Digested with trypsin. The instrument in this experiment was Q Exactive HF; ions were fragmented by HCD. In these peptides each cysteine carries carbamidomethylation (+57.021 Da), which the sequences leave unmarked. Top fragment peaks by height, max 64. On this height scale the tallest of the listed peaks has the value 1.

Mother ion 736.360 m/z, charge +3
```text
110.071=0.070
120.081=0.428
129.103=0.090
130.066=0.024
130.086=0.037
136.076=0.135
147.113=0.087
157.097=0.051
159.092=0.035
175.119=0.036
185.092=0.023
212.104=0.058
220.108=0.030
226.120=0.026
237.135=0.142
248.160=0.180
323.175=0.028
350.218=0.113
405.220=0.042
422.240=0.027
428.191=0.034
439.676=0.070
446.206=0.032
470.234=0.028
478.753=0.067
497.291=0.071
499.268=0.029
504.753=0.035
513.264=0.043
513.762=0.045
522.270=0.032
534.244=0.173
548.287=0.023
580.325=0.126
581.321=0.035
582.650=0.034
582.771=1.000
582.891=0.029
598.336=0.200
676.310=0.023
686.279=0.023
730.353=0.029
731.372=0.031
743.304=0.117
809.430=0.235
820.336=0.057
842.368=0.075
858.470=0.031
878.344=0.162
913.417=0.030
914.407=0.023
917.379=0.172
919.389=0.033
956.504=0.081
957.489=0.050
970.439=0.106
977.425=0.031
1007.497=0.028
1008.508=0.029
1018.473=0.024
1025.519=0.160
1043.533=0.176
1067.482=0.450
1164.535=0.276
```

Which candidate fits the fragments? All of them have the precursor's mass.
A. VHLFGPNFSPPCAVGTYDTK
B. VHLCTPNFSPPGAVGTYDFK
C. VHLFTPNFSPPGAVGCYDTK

C, sequence VHLFTPNFSPPGAVGCYDTK. A count of matched b and y ions gives 5 for A, 4 for B and 21 for C.

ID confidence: 0.99
Annotated peaks: 147.113 y1, 248.160 y2, 686.279 y5, 743.304 y6, 842.368 y7, 913.417 y8, 970.439 y9, 1067.482 y10, 534.244 y10^2+, 1164.535 y11, 582.771 y11^2+, 237.135 b2, 350.218 b3, 497.291 b4, 598.336 b5, 809.430 b7, 405.220 b7^2+, 956.504 b8, 478.753 b8^2+, 1043.533 b9, 522.270 b9^2+, 129.103 y1-H2O, 130.086 y1-NH3, 580.325 b5-H2O, 470.234 b8-NH3^2+, 1025.519 b9-H2O, 513.264 b9-H2O^2+, 513.762 b9-NH3^2+, 730.353 precursor-H2O^3+, 157.097 int. VG, 185.092 int. SP, 212.104 int. PN, 226.120 int. PGA, 422.240 int. PPGAV, 446.206 int. PNFS, 499.268 int. HLFT, 110.071 imm H, 120.081 imm F, 136.076 imm Y